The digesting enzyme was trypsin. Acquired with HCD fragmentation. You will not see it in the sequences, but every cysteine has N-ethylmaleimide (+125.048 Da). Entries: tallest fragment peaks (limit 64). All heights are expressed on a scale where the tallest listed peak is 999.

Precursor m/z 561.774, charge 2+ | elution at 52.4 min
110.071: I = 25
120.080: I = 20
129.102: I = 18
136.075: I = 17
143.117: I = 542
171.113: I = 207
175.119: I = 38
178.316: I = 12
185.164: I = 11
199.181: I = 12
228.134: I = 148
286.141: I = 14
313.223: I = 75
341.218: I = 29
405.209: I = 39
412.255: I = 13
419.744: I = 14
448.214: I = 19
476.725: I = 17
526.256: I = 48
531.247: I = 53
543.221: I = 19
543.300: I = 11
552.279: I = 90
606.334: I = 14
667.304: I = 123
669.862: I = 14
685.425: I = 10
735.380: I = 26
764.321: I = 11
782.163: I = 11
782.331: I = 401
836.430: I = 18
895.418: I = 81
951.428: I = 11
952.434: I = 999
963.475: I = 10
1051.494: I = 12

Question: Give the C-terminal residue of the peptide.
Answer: R, that is, arginine.

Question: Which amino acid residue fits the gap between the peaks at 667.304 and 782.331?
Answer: The gap is 115.027, which matches aspartate (D), residue mass 115.027.

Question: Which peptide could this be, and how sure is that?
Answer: AVGLDDFTER
Confidence: near certain

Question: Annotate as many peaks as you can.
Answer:
175.119 → y1
405.209 → y3
552.279 → y4
667.304 → y5
782.331 → y6
895.418 → y7
448.214 → y7++
952.434 → y8
476.725 → y8++
526.256 → y9++
171.113 → b2
228.134 → b3
341.218 → b4
764.321 → y6-H2O
143.117 → a2
313.223 → a4
286.141 → int GLD
120.080 → imm. F